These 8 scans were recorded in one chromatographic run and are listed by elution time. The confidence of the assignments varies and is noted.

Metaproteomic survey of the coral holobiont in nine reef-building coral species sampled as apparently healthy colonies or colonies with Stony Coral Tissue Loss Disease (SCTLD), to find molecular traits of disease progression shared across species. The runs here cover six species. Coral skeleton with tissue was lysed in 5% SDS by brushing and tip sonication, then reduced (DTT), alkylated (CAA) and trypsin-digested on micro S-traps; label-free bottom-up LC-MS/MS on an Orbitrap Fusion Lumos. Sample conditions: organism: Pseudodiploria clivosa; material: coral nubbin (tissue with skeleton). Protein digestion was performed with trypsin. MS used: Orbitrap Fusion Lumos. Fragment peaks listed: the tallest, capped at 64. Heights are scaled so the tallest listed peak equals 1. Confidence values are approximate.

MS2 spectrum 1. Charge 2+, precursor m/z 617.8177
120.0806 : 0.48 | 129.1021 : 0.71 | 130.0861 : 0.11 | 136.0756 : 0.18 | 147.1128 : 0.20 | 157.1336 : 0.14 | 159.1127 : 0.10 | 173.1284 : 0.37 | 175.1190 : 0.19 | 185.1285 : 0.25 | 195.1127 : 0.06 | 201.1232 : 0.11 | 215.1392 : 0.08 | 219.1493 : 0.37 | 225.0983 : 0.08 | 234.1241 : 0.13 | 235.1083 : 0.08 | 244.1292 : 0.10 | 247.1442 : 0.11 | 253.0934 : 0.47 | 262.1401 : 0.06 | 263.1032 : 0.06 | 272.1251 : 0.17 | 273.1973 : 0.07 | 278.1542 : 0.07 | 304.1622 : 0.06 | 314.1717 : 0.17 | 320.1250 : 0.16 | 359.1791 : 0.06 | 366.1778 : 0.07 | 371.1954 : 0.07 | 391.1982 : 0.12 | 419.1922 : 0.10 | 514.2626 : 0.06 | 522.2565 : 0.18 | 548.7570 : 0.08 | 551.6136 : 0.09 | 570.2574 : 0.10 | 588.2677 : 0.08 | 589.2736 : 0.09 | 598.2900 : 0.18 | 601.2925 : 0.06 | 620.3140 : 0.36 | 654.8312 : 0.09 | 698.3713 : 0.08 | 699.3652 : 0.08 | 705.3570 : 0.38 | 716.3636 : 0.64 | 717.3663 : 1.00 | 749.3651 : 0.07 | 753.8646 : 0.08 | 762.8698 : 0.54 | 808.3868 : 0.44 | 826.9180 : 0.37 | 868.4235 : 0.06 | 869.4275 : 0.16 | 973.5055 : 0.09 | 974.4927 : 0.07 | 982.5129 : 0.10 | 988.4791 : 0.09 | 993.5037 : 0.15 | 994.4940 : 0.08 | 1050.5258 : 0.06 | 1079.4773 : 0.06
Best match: LAEIPFNSTN[+0.9840]K
Est. probability: 30%
Next best: IAEIPFNSTN[+0.9840]K, probability 30%; anything else, probability 40%
Peak assignments (first sequence):
120.0806 : 0.48 = F immonium | 129.1021 : 0.71 = y1-H2O+ | 130.0861 : 0.11 = y1-NH3+ | 136.0756 : 0.18 = n/a | 147.1128 : 0.20 = y1+ | 157.1336 : 0.14 = a2+ | 159.1127 : 0.10 = n/a | 173.1284 : 0.37 = n/a | 175.1190 : 0.19 = n/a | 185.1285 : 0.25 = b2+ | 195.1127 : 0.06 = n/a | 201.1232 : 0.11 = n/a | 215.1392 : 0.08 = n/a | 219.1493 : 0.37 = n/a | 225.0983 : 0.08 = n/a | 234.1241 : 0.13 = n/a | 235.1083 : 0.08 = n/a | 244.1292 : 0.10 = y2-H2O+ | 247.1442 : 0.11 = n/a | 253.0934 : 0.47 = n/a | 262.1401 : 0.06 = y2+ | 263.1032 : 0.06 = n/a | 272.1251 : 0.17 = n/a | 273.1973 : 0.07 = n/a | 278.1542 : 0.07 = n/a | 304.1622 : 0.06 = n/a | 314.1717 : 0.17 = b3+ | 320.1250 : 0.16 = n/a | 359.1791 : 0.06 = n/a | 366.1778 : 0.07 = n/a | 371.1954 : 0.07 = n/a | 391.1982 : 0.12 = n/a | 419.1922 : 0.10 = n/a | 514.2626 : 0.06 = n/a | 522.2565 : 0.18 = n/a | 548.7570 : 0.08 = n/a | 551.6136 : 0.09 = n/a | 570.2574 : 0.10 = n/a | 588.2677 : 0.08 = n/a | 589.2736 : 0.09 = n/a | 598.2900 : 0.18 = n/a | 601.2925 : 0.06 = n/a | 620.3140 : 0.36 = n/a | 654.8312 : 0.09 = n/a | 698.3713 : 0.08 = n/a | 699.3652 : 0.08 = n/a | 705.3570 : 0.38 = n/a | 716.3636 : 0.64 = n/a | 717.3663 : 1.00 = n/a | 749.3651 : 0.07 = n/a | 753.8646 : 0.08 = n/a | 762.8698 : 0.54 = n/a | 808.3868 : 0.44 = y7+ | 826.9180 : 0.37 = n/a | 868.4235 : 0.06 = n/a | 869.4275 : 0.16 = n/a | 973.5055 : 0.09 = b9+ | 974.4927 : 0.07 = n/a | 982.5129 : 0.10 = n/a | 988.4791 : 0.09 = n/a | 993.5037 : 0.15 = n/a | 994.4940 : 0.08 = n/a | 1050.5258 : 0.06 = n/a | 1079.4773 : 0.06 = n/a

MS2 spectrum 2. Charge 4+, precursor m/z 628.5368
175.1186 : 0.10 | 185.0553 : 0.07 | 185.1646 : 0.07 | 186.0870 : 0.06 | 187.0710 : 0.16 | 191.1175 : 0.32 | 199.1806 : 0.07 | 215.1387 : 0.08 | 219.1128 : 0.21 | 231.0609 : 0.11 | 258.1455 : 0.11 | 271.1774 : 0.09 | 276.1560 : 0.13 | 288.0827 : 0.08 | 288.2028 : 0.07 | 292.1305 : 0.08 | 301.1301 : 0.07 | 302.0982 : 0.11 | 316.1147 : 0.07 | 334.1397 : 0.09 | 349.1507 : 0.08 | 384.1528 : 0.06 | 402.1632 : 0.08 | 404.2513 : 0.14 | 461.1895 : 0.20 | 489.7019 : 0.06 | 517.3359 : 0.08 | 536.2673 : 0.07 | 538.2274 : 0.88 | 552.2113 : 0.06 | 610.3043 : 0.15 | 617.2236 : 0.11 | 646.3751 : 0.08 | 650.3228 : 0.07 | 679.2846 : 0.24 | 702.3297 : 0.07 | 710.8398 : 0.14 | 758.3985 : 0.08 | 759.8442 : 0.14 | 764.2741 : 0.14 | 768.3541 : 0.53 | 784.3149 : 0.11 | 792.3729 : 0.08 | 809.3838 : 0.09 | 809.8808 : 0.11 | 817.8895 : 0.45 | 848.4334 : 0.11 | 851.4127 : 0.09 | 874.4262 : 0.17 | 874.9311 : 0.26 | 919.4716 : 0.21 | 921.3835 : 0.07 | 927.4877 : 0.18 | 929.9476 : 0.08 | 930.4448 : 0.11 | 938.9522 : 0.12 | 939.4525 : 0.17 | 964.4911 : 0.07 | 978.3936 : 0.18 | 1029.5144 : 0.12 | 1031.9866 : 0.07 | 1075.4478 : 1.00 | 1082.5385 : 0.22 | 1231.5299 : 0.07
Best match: FADDGEELLNSN[+0.9840]HYASDEIKDK
Est. probability: 35%
Next best: FADDGEELLN[+0.9840]SNHYASDEIKDK, probability 35%; anything else, probability 30%
Peak assignments (first sequence):
175.1186 : 0.10 = n/a | 185.0553 : 0.07 = n/a | 185.1646 : 0.07 = n/a | 186.0870 : 0.06 = n/a | 187.0710 : 0.16 = n/a | 191.1175 : 0.32 = a2+ | 199.1806 : 0.07 = n/a | 215.1387 : 0.08 = n/a | 219.1128 : 0.21 = b2+ | 231.0609 : 0.11 = n/a | 258.1455 : 0.11 = n/a | 271.1774 : 0.09 = n/a | 276.1560 : 0.13 = n/a | 288.0827 : 0.08 = int(DDG) | 288.2028 : 0.07 = n/a | 292.1305 : 0.08 = n/a | 301.1301 : 0.07 = n/a | 302.0982 : 0.11 = int(ADD) | 316.1147 : 0.07 = int(GEE) | 334.1397 : 0.09 = b3+ | 349.1507 : 0.08 = n/a | 384.1528 : 0.06 = n/a | 402.1632 : 0.08 = n/a | 404.2513 : 0.14 = n/a | 461.1895 : 0.20 = n/a | 489.7019 : 0.06 = n/a | 517.3359 : 0.08 = n/a | 536.2673 : 0.07 = n/a | 538.2274 : 0.88 = n/a | 552.2113 : 0.06 = n/a | 610.3043 : 0.15 = n/a | 617.2236 : 0.11 = b6-H2O+ | 646.3751 : 0.08 = n/a | 650.3228 : 0.07 = n/a | 679.2846 : 0.24 = n/a | 702.3297 : 0.07 = n/a | 710.8398 : 0.14 = n/a | 758.3985 : 0.08 = n/a | 759.8442 : 0.14 = n/a | 764.2741 : 0.14 = b7+ | 768.3541 : 0.53 = n/a | 784.3149 : 0.11 = n/a | 792.3729 : 0.08 = n/a | 809.3838 : 0.09 = n/a | 809.8808 : 0.11 = n/a | 817.8895 : 0.45 = y14++ | 848.4334 : 0.11 = n/a | 851.4127 : 0.09 = n/a | 874.4262 : 0.17 = y15++ | 874.9311 : 0.26 = y15++ 13C | 919.4716 : 0.21 = n/a | 921.3835 : 0.07 = n/a | 927.4877 : 0.18 = n/a | 929.9476 : 0.08 = y16-H2O++ | 930.4448 : 0.11 = y16-NH3++ | 938.9522 : 0.12 = y16++ | 939.4525 : 0.17 = y16++ 13C | 964.4911 : 0.07 = n/a | 978.3936 : 0.18 = n/a | 1029.5144 : 0.12 = n/a | 1031.9866 : 0.07 = y18++ | 1075.4478 : 1.00 = n/a | 1082.5385 : 0.22 = n/a | 1231.5299 : 0.07 = n/a

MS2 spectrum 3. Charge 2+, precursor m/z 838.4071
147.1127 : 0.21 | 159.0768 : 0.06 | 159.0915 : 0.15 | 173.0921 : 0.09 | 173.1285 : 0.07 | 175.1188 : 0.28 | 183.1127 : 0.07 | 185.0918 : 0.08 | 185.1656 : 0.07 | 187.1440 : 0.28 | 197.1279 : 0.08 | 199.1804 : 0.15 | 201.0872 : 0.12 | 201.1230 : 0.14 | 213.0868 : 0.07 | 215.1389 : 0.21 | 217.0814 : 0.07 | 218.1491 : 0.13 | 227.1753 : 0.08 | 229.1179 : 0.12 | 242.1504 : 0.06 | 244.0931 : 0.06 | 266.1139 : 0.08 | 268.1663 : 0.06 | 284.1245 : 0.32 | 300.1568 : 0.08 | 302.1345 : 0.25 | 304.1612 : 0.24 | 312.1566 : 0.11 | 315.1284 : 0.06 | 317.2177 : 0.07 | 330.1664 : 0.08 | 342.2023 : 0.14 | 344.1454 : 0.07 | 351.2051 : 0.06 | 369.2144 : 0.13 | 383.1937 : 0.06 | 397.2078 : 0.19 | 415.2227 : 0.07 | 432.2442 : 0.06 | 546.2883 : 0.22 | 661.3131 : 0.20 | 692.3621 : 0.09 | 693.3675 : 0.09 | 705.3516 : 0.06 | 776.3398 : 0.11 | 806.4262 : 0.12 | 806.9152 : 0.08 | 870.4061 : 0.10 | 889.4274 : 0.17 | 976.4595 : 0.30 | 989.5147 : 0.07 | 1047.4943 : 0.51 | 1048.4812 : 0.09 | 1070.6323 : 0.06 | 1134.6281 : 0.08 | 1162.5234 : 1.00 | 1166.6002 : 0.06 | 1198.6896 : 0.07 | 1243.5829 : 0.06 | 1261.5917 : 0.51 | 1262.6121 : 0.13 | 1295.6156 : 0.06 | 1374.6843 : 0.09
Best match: unidentified

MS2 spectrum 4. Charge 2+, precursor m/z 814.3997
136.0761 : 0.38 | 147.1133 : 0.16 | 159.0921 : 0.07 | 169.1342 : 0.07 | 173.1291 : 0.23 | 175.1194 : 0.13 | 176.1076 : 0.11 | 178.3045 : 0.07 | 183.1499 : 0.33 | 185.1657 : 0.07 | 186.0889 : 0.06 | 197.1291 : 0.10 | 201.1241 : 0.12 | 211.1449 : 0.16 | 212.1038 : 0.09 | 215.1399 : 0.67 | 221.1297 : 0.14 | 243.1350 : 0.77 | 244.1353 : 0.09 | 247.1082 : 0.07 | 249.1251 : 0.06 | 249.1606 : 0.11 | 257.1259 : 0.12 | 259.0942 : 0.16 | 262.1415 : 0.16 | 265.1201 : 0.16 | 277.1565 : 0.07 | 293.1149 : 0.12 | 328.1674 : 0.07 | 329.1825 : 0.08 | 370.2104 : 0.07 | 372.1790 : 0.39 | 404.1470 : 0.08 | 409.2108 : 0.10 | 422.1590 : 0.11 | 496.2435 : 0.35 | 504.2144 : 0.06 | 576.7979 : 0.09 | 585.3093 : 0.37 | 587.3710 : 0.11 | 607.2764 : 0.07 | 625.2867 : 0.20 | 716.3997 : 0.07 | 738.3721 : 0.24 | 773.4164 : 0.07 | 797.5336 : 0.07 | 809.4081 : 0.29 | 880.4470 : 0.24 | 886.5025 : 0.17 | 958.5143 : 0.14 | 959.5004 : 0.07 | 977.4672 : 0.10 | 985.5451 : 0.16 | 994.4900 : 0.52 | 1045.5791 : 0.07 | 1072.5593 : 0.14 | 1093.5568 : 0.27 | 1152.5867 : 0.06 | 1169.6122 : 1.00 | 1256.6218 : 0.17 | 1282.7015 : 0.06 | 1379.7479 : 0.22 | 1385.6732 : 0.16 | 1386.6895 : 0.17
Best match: unassigned

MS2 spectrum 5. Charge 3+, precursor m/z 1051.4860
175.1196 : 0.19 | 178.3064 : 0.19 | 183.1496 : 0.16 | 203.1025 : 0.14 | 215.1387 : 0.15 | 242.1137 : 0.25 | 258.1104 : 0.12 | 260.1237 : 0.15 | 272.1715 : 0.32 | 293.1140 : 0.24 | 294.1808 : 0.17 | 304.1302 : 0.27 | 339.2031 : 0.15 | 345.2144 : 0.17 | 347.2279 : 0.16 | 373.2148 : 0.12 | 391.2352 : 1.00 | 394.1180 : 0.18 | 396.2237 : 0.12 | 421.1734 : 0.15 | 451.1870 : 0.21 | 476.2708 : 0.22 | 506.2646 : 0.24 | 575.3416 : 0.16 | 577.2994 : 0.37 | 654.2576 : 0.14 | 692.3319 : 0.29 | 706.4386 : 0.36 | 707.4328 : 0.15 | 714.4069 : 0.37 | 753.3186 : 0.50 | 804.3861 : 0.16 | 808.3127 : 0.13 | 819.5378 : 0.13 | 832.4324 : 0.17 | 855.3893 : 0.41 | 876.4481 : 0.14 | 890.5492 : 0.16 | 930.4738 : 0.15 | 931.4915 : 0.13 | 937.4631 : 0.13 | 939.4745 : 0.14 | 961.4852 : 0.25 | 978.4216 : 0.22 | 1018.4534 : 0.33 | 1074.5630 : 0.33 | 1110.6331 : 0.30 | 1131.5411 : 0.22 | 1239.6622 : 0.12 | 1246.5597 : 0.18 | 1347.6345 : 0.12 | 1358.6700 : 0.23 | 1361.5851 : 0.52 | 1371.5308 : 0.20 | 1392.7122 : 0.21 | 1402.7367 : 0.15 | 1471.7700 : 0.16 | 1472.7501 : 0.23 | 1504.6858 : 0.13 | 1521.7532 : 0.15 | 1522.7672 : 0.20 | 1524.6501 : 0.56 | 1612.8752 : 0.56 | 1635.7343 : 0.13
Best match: IADSHGDPQMMDFIEENFLEEQVESIK selected as M+1
Est. probability: 55%
Next best: anything else, probability 45%
Peak assignments:
175.1196 : 0.19 = n/a | 178.3064 : 0.19 = n/a | 183.1496 : 0.16 = n/a | 203.1025 : 0.14 = n/a | 215.1387 : 0.15 = n/a | 242.1137 : 0.25 = n/a | 258.1104 : 0.12 = n/a | 260.1237 : 0.15 = n/a | 272.1715 : 0.32 = n/a | 293.1140 : 0.24 = n/a | 294.1808 : 0.17 = n/a | 304.1302 : 0.27 = n/a | 339.2031 : 0.15 = n/a | 345.2144 : 0.17 = n/a | 347.2279 : 0.16 = y3+ | 373.2148 : 0.12 = n/a | 391.2352 : 1.00 = n/a | 394.1180 : 0.18 = n/a | 396.2237 : 0.12 = n/a | 421.1734 : 0.15 = n/a | 451.1870 : 0.21 = n/a | 476.2708 : 0.22 = y4+ | 506.2646 : 0.24 = n/a | 575.3416 : 0.16 = y5+ | 577.2994 : 0.37 = n/a | 654.2576 : 0.14 = n/a | 692.3319 : 0.29 = n/a | 706.4386 : 0.36 = n/a | 707.4328 : 0.15 = n/a | 714.4069 : 0.37 = n/a | 753.3186 : 0.50 = n/a | 804.3861 : 0.16 = n/a | 808.3127 : 0.13 = n/a | 819.5378 : 0.13 = n/a | 832.4324 : 0.17 = y7+ | 855.3893 : 0.41 = n/a | 876.4481 : 0.14 = n/a | 890.5492 : 0.16 = n/a | 930.4738 : 0.15 = n/a | 931.4915 : 0.13 = n/a | 937.4631 : 0.13 = n/a | 939.4745 : 0.14 = n/a | 961.4852 : 0.25 = y8+ | 978.4216 : 0.22 = n/a | 1018.4534 : 0.33 = n/a | 1074.5630 : 0.33 = y9+ | 1110.6331 : 0.30 = n/a | 1131.5411 : 0.22 = n/a | 1239.6622 : 0.12 = n/a | 1246.5597 : 0.18 = n/a | 1347.6345 : 0.12 = n/a | 1358.6700 : 0.23 = n/a | 1361.5851 : 0.52 = n/a | 1371.5308 : 0.20 = n/a | 1392.7122 : 0.21 = n/a | 1402.7367 : 0.15 = n/a | 1471.7700 : 0.16 = n/a | 1472.7501 : 0.23 = n/a | 1504.6858 : 0.13 = n/a | 1521.7532 : 0.15 = n/a | 1522.7672 : 0.20 = n/a | 1524.6501 : 0.56 = n/a | 1612.8752 : 0.56 = n/a | 1635.7343 : 0.13 = n/a

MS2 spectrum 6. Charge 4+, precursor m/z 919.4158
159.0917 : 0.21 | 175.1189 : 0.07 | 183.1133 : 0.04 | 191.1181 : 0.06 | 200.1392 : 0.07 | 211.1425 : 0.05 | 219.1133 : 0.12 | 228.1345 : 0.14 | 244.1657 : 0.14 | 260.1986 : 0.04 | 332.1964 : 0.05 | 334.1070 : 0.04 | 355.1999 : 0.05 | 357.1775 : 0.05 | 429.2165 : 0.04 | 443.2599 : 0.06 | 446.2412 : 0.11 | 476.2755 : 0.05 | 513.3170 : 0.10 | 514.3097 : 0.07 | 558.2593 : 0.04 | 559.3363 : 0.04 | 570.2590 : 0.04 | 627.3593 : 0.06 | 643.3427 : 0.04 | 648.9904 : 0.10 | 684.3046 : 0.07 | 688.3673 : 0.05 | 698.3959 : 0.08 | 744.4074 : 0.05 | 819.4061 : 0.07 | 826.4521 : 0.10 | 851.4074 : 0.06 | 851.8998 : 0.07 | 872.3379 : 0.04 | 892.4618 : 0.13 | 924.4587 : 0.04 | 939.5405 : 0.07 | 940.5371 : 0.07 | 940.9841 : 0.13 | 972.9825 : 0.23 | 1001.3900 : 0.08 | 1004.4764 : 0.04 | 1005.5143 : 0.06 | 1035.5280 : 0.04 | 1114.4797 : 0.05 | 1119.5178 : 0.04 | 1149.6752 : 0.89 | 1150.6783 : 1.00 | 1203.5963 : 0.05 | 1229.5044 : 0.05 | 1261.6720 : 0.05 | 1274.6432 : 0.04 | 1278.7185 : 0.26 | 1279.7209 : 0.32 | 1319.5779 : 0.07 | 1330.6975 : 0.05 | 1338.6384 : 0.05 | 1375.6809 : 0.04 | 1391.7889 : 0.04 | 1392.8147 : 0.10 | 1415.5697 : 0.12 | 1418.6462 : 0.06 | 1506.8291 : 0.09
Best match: none found

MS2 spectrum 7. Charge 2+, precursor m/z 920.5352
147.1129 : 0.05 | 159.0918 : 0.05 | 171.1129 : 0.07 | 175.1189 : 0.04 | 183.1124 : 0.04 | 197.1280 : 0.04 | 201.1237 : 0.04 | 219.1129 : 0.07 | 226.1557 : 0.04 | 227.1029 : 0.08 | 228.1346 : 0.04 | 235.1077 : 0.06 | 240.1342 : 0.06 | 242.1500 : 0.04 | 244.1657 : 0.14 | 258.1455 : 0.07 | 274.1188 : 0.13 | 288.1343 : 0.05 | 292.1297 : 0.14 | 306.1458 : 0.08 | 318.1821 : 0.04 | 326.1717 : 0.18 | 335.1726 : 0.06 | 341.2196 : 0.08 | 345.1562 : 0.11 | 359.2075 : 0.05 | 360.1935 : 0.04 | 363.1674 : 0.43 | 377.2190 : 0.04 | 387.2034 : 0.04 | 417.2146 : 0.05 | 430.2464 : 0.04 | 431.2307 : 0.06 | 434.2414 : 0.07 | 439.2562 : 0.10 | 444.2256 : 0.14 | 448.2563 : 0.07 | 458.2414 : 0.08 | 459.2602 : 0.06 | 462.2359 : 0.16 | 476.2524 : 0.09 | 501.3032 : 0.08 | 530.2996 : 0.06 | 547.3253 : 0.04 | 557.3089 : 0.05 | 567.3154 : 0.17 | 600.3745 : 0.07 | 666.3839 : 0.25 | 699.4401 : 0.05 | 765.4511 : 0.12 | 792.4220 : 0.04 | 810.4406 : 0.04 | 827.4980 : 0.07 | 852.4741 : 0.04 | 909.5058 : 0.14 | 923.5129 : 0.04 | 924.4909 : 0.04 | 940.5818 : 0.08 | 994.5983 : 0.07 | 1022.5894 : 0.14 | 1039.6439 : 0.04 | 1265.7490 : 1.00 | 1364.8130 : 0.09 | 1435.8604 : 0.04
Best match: no peptide assigned

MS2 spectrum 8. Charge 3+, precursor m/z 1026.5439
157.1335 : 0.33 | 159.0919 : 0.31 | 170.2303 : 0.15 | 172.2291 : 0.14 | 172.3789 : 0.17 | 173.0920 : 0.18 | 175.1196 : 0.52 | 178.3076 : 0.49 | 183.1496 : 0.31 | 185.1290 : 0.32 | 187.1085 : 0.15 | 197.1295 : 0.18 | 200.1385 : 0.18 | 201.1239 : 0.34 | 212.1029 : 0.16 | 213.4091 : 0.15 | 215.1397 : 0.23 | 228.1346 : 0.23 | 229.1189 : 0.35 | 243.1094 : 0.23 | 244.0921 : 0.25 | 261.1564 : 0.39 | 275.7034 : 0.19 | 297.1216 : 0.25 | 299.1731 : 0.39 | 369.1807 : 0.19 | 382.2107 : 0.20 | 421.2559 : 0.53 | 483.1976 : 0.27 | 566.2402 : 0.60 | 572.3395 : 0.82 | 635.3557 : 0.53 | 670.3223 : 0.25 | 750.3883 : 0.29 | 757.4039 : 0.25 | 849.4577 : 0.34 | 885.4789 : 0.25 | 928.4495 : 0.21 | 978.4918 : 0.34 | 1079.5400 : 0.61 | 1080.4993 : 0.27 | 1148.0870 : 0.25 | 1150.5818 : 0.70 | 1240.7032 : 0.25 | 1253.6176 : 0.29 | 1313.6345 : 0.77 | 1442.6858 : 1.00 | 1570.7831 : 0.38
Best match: LANQQNIAQVLAELKEYATEVDVDFVR selected as M+1
Est. probability: 65%
Next best: LANQQN[+0.9840]IAQVLAELKEYATEVDVDFVR, probability 20%; LANQ[+0.9840]QNIAQVLAELKEYATEVDVDFVR, probability 5%
Peak assignments (first sequence):
157.1335 : 0.33 = a2+ | 159.0919 : 0.31 = n/a | 170.2303 : 0.15 = n/a | 172.2291 : 0.14 = n/a | 172.3789 : 0.17 = n/a | 173.0920 : 0.18 = int(AT) | 175.1196 : 0.52 = y1+ | 178.3076 : 0.49 = n/a | 183.1496 : 0.31 = n/a | 185.1290 : 0.32 = b2+ | 187.1085 : 0.15 = n/a | 197.1295 : 0.18 = n/a | 200.1385 : 0.18 = int(NI-CO) | 201.1239 : 0.34 = int(EV-CO) | 212.1029 : 0.16 = n/a | 213.4091 : 0.15 = n/a | 215.1397 : 0.23 = n/a | 228.1346 : 0.23 = int(NI) | 229.1189 : 0.35 = int(EV) | 243.1094 : 0.23 = int(NQ) | 244.0921 : 0.25 = n/a | 261.1564 : 0.39 = n/a | 275.7034 : 0.19 = n/a | 297.1216 : 0.25 = n/a | 299.1731 : 0.39 = b3+ | 369.1807 : 0.19 = n/a | 382.2107 : 0.20 = n/a | 421.2559 : 0.53 = y3+ | 483.1976 : 0.27 = n/a | 566.2402 : 0.60 = n/a | 572.3395 : 0.82 = n/a | 635.3557 : 0.53 = y5+ | 670.3223 : 0.25 = n/a | 750.3883 : 0.29 = y6+ | 757.4039 : 0.25 = n/a | 849.4577 : 0.34 = y7+ | 885.4789 : 0.25 = n/a | 928.4495 : 0.21 = n/a | 978.4918 : 0.34 = y8+ | 1079.5400 : 0.61 = y9+ | 1080.4993 : 0.27 = n/a | 1148.0870 : 0.25 = y20++ | 1150.5818 : 0.70 = y10+ | 1240.7032 : 0.25 = n/a | 1253.6176 : 0.29 = n/a | 1313.6345 : 0.77 = y11+ | 1442.6858 : 1.00 = y12+ | 1570.7831 : 0.38 = y13+